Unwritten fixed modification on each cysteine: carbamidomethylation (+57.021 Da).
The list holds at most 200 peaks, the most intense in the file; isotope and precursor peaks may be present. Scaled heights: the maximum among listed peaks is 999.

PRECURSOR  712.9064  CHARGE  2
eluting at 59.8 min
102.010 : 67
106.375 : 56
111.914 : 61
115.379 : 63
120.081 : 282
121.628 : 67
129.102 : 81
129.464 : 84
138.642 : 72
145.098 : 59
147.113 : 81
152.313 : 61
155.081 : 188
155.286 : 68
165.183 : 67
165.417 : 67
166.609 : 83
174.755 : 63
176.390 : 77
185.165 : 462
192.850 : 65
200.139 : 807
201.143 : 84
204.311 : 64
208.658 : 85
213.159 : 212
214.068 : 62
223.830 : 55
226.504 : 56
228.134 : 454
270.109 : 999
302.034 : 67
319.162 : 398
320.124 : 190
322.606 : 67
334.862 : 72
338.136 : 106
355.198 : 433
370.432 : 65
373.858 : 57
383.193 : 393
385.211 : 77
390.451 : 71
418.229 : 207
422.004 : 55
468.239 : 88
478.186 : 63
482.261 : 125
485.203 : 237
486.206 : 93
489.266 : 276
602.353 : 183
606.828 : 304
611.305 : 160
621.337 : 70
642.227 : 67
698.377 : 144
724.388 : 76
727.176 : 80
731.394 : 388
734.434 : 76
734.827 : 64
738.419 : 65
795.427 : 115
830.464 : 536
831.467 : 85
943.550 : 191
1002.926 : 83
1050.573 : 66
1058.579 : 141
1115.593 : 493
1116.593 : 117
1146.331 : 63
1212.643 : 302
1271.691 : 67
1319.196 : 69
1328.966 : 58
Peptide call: IVPGDIVEIAVGDK
Estimated confidence: firm
Calculated monoisotopic mass: 1423.7922 Da
Precursor error: +4.2 ppm
Explained intensity: 54%
Bonds covered: 11 of 13
Protein match: Sarcoplasmic/endoplasmic reticulum calcium ATPase 2 (ATP2A2, P16615)
Position in protein: 145-158
Taxon: Homo sapiens
Measured neutral mass: 1423.798 Da
Order taken from the database: I1-V2, G12-D13
Fragment assignments:
270.109  internal PGD
830.464  y8
1115.593  y11
185.165  a2
228.134  internal AVG
319.162  y3
383.193  internal PGDI
731.394  y7
606.828  y12^2
1212.643  y12
489.266  y5
213.159  b2
418.229  y4
943.550  y9
602.353  y6
611.305  internal PGDIVE
1058.579  y10
482.261  b5
1116.593  y11 13C
831.467  y8 13C
129.102  y1-H2O
147.113  y1
385.211  internal GDIV

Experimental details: Sample source (organism): Homo sapiens. Precursor fragmentation: HCD.